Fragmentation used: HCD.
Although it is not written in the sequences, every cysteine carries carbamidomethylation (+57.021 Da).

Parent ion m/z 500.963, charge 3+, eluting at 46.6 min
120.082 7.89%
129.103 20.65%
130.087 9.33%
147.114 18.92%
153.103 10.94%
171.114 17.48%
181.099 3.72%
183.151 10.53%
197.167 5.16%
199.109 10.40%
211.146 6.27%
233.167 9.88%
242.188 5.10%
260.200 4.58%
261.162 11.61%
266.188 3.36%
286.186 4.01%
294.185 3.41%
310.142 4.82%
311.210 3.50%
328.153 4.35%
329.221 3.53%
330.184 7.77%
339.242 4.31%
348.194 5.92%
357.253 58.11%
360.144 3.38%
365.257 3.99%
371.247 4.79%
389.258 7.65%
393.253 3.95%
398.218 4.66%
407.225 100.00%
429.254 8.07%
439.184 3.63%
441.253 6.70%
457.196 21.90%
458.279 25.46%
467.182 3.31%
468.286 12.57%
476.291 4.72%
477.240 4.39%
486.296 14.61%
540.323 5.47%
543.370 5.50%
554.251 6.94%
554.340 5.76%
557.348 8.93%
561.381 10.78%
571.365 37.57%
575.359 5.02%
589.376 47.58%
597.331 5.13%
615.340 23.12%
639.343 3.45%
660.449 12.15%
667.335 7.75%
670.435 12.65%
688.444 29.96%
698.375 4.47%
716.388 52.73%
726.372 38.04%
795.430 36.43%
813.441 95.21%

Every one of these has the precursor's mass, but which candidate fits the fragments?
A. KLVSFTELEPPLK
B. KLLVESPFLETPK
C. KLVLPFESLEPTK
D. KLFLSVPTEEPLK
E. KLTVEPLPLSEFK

Selected: D, KLFLSVPTEEPLK. Matches among the b and y ions: 5 for A, 2 for B, 2 for C, 13 for D and 3 for E.

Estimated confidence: very likely
Peaks accounted for: y1 (147.114), y2 (260.200), y3 (357.253), y4 (486.296), y5 (615.340), y6 (716.388), y7 (813.441), y7^2 (407.225), b2 (242.188), b3 (389.258), b5 (589.376), b6 (688.444), b7^2 (393.253), y1-H2O (129.103), y1-NH3 (130.087), y3-H2O (339.242), y4-H2O (468.286), y5-H2O (597.331), y6-H2O (698.375), y7-H2O (795.430), y7-H2O^2 (398.218), b3-H2O (371.247), b5-H2O (571.365), b5-H2O^2 (286.186), b6-H2O (670.435), a5 (561.381), a6 (660.449), int. PT-CO (171.114), int. PT-H2O (181.099), int. PL-CO (183.151), int. PT (199.109), int. PL (211.146), int. LF-CO (233.167), int. LF (261.162), int. PTE-H2O (310.142), int. PTE (328.153), int. FLS-H2O (330.184), int. FLS (348.194), int. TEE (360.144), int. PTEE (457.196), int. PTEEP (554.251), int. PTEEPL (667.335), imm(F) (120.082)